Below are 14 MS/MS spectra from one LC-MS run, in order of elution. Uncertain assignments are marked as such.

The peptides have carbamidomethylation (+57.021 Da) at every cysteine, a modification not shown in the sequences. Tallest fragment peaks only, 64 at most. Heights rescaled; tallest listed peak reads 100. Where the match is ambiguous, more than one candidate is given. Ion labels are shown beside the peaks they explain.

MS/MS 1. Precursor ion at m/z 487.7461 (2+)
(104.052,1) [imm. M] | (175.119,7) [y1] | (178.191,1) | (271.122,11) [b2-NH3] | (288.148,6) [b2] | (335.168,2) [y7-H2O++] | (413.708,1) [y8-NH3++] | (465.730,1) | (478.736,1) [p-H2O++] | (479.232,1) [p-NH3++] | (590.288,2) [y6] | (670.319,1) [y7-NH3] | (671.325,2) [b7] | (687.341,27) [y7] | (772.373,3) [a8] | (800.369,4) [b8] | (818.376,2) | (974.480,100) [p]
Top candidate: MRPGTGAER (almost certain, 99%)
PTMs: none
Molecular formula: C38H67N15O13S
Mass error: +1.3 ppm
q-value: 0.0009

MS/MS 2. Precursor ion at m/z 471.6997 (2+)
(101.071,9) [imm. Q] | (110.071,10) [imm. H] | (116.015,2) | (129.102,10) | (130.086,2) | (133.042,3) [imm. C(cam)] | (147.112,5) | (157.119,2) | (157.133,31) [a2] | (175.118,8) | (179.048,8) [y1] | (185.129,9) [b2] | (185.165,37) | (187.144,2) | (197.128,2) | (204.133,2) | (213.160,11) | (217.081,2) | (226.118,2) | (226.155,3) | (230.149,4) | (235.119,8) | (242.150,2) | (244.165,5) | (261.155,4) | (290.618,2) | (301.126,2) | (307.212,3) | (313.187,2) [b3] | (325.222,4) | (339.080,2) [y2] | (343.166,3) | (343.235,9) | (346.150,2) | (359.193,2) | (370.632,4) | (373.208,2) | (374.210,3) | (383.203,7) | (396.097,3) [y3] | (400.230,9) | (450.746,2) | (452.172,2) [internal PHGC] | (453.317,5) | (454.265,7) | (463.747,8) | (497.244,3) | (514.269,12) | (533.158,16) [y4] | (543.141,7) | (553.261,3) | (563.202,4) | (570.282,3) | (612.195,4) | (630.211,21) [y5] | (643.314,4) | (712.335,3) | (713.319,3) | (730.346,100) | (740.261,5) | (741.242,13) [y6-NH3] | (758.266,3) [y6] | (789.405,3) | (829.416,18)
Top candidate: ALQPHGCC (almost certain, 99%)
PTMs: only the fixed ones
Molecular formula: C37H59N13O12S2
Mass error: +0.1 ppm
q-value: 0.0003
Likely co-fragmented peptide: IVSENPQR, 2+, precursor 471.75. Ions: y1 175.118, b2 213.160, y3 400.230, y4 514.269, y5 643.314, y6 730.346, y7 829.416

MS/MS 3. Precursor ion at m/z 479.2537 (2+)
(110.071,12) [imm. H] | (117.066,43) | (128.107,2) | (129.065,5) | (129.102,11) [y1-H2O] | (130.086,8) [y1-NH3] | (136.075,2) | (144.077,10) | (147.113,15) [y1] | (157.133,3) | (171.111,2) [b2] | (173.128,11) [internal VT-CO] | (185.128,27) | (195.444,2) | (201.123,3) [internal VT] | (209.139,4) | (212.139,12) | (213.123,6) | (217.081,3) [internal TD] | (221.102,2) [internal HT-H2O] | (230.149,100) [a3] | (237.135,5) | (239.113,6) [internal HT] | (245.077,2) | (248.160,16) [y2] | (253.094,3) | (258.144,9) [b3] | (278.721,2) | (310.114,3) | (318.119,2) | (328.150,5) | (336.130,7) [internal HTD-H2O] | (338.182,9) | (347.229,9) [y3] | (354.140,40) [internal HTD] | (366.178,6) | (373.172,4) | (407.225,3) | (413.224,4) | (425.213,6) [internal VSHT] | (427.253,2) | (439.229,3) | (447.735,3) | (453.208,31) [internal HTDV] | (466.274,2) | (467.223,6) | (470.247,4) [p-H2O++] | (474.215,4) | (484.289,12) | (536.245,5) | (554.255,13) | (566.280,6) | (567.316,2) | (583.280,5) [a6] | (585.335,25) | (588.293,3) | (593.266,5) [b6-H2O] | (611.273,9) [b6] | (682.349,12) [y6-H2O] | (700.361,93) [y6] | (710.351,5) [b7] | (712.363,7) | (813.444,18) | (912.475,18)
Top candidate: AVSHTDVTK (highly likely, 90%)
PTMs: none
Molecular formula: C40H68N12O15
Mass error: +0.1 ppm
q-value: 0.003

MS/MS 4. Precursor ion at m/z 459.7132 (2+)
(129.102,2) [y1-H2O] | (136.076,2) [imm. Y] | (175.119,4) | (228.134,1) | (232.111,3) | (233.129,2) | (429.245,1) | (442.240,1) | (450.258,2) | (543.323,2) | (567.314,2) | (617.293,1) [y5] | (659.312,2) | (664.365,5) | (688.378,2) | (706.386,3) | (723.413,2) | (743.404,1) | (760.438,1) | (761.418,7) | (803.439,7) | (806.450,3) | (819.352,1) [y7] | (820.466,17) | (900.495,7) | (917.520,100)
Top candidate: VSDYGYSK (highly likely, 90%)
PTMs: none
Molecular formula: C41H59N9O15
Mass error: -1.3 ppm
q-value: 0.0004

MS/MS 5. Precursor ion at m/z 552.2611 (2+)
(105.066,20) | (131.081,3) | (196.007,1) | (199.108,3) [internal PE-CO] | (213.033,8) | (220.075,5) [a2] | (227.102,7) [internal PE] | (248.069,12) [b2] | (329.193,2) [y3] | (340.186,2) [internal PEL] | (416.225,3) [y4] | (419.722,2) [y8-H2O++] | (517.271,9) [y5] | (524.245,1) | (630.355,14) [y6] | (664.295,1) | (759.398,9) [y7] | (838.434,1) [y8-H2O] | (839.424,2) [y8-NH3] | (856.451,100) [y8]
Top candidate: SCPELTSGPR (almost certain, 99%)
PTMs: only the fixed ones
Molecular formula: C44H74N14O17S
Mass error: -0.1 ppm
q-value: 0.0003

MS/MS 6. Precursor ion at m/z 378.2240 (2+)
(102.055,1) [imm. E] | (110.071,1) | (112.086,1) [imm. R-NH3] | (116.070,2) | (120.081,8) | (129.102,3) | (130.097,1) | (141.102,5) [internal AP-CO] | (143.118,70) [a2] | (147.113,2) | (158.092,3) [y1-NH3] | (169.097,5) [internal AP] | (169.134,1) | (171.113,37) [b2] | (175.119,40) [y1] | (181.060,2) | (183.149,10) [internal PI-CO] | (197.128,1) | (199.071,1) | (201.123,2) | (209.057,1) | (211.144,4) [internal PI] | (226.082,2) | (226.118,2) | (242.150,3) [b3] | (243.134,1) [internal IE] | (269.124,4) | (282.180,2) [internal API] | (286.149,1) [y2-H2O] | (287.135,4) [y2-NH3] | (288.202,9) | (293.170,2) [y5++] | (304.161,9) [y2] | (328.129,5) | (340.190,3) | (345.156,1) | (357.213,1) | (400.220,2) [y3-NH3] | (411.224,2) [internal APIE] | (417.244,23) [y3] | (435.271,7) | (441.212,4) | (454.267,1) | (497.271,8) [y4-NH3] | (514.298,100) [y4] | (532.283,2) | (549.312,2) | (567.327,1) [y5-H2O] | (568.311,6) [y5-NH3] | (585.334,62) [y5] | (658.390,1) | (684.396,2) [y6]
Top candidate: AVAPIER (more likely than not, 65%); or AVAIPER (less likely, 10%); or none of these (less likely, 25%)

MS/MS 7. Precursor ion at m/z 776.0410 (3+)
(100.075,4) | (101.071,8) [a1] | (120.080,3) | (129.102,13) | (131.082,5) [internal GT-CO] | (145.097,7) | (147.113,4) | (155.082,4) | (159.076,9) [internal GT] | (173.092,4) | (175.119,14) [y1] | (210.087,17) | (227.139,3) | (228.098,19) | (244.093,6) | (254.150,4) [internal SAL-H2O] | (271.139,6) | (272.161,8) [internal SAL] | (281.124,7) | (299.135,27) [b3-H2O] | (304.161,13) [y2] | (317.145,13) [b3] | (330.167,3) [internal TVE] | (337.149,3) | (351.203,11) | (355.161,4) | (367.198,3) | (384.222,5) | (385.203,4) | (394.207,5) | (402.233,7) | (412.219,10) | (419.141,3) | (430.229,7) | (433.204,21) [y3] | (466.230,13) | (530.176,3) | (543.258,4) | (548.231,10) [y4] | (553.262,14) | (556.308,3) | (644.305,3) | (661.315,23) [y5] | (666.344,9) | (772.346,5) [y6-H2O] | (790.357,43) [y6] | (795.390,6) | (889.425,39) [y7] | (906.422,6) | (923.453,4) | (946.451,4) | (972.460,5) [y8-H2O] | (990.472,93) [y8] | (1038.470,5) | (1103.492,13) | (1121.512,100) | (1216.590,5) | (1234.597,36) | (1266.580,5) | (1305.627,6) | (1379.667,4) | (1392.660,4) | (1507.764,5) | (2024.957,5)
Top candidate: QSTVSEKGTSALM[Oxidation]TVELDEER (highly likely, 90%)
PTMs: oxidation on M13
Molecular formula: C94H160N26O40S
Mass error: +0.3 ppm
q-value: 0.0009

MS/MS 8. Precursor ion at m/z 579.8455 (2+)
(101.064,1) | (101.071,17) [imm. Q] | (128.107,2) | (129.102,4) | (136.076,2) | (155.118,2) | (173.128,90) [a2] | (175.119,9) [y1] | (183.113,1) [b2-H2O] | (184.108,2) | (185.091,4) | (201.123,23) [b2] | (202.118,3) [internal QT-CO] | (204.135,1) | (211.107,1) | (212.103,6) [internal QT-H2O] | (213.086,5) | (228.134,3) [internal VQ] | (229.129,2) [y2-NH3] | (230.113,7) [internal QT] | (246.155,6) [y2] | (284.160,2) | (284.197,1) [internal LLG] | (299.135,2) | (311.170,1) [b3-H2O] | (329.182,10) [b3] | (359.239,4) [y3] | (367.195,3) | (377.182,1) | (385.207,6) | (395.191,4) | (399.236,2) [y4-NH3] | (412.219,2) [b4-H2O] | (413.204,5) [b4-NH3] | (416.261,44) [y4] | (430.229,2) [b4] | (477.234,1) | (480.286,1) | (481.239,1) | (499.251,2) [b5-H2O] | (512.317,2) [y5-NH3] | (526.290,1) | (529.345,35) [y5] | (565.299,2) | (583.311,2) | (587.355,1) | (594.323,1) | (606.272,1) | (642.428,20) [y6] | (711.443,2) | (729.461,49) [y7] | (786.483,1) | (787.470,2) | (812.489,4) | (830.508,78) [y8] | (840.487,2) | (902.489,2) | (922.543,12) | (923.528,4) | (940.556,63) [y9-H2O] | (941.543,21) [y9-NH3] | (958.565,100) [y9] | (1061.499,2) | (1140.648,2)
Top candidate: TVQTSLLGLAR (almost certain, 99%)
PTMs: none
Molecular formula: C50H91N15O16
Mass error: -0.3 ppm
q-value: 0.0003

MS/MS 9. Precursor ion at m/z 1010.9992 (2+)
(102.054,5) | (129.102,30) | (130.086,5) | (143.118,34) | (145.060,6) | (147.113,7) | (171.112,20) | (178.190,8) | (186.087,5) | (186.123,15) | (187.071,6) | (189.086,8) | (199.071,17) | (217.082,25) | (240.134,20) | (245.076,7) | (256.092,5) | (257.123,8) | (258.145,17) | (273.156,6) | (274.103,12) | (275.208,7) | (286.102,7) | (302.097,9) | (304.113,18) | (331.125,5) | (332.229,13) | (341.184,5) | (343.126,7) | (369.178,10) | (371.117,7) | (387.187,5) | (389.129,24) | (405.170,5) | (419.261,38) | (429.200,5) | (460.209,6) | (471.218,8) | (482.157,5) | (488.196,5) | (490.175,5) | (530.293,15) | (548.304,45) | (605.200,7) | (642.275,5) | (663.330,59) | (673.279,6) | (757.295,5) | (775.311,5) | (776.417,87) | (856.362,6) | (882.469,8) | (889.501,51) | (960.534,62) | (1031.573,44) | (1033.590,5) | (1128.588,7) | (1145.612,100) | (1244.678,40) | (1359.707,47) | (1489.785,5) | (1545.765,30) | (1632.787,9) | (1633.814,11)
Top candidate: unidentified

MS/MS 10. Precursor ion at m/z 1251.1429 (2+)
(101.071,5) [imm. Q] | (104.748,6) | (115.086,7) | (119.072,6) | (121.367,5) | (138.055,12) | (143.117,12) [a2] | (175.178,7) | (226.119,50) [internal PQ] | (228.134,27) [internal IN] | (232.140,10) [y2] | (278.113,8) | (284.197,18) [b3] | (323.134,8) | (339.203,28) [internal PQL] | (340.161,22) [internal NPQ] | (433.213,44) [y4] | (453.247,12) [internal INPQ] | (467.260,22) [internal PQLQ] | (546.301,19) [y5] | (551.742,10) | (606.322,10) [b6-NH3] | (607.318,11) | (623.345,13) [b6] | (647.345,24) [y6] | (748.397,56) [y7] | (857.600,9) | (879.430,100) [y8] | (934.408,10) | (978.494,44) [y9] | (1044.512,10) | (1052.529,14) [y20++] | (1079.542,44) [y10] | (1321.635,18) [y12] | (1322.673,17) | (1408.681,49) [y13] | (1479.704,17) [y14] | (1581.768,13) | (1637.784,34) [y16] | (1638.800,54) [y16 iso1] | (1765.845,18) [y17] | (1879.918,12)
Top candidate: GLINPQLQGTASNQTVMTTISNGR (almost certain, 99%)
PTMs: none
Molecular formula: C103H177N33O37S
Mass error: +0.3 ppm
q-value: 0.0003

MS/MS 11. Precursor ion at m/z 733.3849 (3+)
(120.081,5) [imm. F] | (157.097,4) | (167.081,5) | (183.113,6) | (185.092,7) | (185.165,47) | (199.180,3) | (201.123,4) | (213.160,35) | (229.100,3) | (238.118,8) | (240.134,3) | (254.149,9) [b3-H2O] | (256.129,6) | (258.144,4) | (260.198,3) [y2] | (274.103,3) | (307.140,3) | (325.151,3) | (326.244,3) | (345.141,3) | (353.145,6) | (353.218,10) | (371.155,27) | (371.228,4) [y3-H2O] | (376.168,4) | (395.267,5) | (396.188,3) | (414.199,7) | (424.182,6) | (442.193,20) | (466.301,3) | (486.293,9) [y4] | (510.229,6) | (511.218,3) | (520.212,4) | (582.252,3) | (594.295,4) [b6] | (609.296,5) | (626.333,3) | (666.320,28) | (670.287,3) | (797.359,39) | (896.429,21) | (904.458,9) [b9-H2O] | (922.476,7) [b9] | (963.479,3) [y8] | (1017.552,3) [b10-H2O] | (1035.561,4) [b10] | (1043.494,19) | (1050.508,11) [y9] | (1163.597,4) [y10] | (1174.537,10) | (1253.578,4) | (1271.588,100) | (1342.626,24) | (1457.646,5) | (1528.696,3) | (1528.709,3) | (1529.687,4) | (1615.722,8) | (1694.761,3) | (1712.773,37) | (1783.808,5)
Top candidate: LTGNHALQSLISSENFPELK (highly likely, 90%)
PTMs: none
Molecular formula: C97H156N26O32
Mass error: -2.3 ppm
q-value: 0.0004

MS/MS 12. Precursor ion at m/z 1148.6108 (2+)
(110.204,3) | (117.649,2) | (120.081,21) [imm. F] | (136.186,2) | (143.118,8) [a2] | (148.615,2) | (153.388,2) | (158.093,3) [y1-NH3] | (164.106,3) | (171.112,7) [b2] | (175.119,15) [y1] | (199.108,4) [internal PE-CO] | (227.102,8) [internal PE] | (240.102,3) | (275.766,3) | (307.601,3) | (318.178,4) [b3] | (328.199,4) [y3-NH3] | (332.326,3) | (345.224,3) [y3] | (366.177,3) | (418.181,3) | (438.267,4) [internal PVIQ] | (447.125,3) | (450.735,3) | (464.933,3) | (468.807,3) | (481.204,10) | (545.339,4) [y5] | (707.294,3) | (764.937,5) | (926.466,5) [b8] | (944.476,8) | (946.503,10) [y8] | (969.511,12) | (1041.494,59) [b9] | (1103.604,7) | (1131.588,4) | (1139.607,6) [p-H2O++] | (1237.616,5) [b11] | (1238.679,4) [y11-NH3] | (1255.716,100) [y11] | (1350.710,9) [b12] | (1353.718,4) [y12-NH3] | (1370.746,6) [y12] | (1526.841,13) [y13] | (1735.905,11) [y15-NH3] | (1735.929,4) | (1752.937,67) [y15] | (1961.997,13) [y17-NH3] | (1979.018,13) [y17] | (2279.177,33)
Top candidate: GIFPEPERDPVIQICSLGLR (almost certain, 99%)
PTMs: only the fixed ones
Molecular formula: C102H166N28O30S
Mass error: +1.1 ppm
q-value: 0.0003

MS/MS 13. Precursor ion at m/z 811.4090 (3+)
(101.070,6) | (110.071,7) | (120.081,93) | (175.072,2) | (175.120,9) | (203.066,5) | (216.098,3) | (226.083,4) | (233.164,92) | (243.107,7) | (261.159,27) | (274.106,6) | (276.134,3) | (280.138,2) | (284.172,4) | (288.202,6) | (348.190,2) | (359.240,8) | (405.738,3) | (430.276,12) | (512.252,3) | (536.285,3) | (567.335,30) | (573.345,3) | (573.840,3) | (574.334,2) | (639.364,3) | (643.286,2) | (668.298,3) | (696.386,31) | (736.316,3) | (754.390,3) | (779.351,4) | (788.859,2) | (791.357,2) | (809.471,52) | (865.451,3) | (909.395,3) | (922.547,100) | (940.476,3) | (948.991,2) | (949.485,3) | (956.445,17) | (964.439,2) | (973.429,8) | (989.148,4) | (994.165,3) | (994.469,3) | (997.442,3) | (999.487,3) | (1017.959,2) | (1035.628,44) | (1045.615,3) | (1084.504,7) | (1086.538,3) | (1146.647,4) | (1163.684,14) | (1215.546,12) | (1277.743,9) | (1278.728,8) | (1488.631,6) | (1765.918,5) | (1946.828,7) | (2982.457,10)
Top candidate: no reliable match

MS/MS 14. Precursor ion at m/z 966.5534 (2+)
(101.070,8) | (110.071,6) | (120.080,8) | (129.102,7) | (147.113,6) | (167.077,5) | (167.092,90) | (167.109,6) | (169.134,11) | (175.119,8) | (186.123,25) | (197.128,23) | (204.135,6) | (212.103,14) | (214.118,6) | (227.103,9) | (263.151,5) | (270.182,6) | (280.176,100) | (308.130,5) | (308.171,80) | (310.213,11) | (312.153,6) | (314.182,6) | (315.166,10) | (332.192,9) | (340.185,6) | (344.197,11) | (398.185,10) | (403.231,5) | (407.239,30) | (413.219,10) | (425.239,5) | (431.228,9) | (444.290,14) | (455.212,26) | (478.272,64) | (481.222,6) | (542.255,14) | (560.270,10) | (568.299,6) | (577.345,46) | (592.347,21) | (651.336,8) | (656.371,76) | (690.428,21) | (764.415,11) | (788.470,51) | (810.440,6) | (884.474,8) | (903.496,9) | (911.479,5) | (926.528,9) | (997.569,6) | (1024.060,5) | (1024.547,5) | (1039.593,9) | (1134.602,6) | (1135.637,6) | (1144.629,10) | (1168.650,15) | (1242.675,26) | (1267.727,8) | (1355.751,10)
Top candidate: unidentified

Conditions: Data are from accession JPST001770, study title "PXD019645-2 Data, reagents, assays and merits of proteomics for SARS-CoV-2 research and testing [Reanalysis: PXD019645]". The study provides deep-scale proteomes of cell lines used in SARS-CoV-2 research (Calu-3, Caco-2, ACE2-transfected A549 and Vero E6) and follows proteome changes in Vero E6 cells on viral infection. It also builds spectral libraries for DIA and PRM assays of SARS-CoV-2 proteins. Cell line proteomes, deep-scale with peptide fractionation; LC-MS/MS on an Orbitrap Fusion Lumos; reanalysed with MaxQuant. The sample was digested using trypsin. MS instrument: Orbitrap Fusion Lumos.